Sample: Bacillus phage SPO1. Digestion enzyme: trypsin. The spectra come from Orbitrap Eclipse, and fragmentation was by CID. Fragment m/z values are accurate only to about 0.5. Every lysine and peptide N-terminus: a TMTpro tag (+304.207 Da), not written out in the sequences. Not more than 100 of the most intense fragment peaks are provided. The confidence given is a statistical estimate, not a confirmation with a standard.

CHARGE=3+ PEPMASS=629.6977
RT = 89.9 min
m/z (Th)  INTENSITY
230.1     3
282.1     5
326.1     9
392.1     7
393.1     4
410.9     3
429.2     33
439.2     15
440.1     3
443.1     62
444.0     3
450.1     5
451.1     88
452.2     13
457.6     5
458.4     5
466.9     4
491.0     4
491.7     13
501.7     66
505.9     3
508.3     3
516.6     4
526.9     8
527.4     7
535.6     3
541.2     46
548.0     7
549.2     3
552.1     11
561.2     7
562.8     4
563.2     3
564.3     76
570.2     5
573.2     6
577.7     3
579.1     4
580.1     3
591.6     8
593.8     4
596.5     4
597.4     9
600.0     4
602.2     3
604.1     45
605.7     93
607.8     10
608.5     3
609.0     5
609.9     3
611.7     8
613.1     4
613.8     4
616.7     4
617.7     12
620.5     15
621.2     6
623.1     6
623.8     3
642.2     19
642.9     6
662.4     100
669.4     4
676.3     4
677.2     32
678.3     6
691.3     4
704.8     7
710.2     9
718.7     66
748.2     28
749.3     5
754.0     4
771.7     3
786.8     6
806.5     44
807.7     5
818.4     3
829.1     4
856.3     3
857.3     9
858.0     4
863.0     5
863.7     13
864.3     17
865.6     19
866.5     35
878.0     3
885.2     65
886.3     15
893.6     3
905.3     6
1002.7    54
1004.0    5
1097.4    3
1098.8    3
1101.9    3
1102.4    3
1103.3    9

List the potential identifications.
SPDSGHPVELIK (99%)

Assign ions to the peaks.
392.1	b1
443.1	b6(2+)
451.1	y1
452.2	y1 iso1
491.7	b7(2+)
501.7	y6(2+)
541.2	b8(2+)
564.3	y2
604.1	b3
605.7	b9(2+)
642.2	y9(2+)
662.4	b10(2+)
677.2	y3
678.3	y3 iso1
710.2	b11-H2O(2+) or b11-NH3(2+)
718.7	b11(2+)
748.2	b5 or y11(2+)
806.5	y4
885.2	b6
886.3	b6 iso1
905.3	y5
1002.7	y6

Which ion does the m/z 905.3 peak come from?
mz=905.3; ion=y5; description=the last 5 residues (VELIK), charge 1+

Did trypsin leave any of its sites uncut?
Zero.